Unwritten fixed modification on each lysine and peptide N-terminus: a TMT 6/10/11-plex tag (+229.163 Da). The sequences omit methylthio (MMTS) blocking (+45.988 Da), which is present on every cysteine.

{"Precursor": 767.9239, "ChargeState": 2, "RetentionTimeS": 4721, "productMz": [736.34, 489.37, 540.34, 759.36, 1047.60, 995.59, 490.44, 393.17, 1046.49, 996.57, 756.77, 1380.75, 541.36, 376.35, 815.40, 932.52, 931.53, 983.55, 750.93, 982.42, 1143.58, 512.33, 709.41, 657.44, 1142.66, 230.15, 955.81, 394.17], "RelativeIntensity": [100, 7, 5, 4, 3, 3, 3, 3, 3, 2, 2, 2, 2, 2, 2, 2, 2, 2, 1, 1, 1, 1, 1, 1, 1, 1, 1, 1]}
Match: YFPFM[+15.9949]DLK (high, 99%)
Modifications: oxidation on M5
Error: +1.6 ppm
Explained intensity: 21%
Bond coverage: 5 of 7
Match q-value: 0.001
Protein: Nuclear pore membrane glycoprotein 210 (NUP210, Q8TEM1)
Location: 1013-1020
Taxon: Homo sapiens
Measured neutral mass: 1533.833 Da
What each peak is: 376.35 y1; 393.17 b1; 394.17 b1 isotope; 489.37 y2; 490.44 y2 isotope; 512.33 a2; 540.34 b2; 541.36 b2 isotope; 931.53 b5; 995.59 y6; 996.57 y6 isotope; 1046.49 b6

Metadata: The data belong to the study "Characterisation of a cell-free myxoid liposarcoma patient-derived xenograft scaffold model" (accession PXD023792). The sample was sourced from Homo sapiens. Conditions of this sample: material: decellularised tumour scaffold; clinical group: myxoid liposarcoma. The digestion used trypsin. Acquired on Orbitrap Fusion with CID. Fragments were measured at unit resolution, so match them within 0.5 m/z.